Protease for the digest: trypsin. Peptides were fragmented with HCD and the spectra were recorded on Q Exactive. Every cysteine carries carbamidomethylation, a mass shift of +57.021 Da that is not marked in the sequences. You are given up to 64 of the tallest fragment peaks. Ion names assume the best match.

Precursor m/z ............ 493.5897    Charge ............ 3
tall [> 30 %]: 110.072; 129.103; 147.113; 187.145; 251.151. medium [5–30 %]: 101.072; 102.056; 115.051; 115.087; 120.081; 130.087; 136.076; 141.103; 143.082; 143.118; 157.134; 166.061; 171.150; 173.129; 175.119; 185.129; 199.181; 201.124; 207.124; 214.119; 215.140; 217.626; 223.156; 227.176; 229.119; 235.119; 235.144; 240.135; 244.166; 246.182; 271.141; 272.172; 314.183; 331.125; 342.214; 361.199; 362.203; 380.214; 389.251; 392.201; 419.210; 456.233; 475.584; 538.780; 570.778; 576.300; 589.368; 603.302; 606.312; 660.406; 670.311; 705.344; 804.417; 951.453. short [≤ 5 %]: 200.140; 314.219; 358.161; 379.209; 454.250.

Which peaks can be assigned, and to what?
147.113: y1 +K
246.182: y2 +V
576.300: y5 +SQD
705.344: y6 +E
804.417: y7 +V
951.453: y8 +M[+15.9949]
215.140: b2 +TL
129.103: y1-18
130.087: y1-17
187.145: a2
331.125: int(SQD)
101.072: imm Q
102.056: imm E

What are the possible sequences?
TLAK[+114.0429]M[+15.9949]VESQDVK [confident]

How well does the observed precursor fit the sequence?
The m/z calculates to 493.5888, so the error is +1.8 ppm.

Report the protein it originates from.
Bone morphogenetic protein receptor type-1A (BMPR1A, P36894), residues 520 to 531.

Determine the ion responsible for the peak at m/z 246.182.
The ion y2 gives the peak at m/z 246.182; it corresponds to the last 2 residues (VK), charge 1+.

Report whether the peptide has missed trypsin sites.
It has none.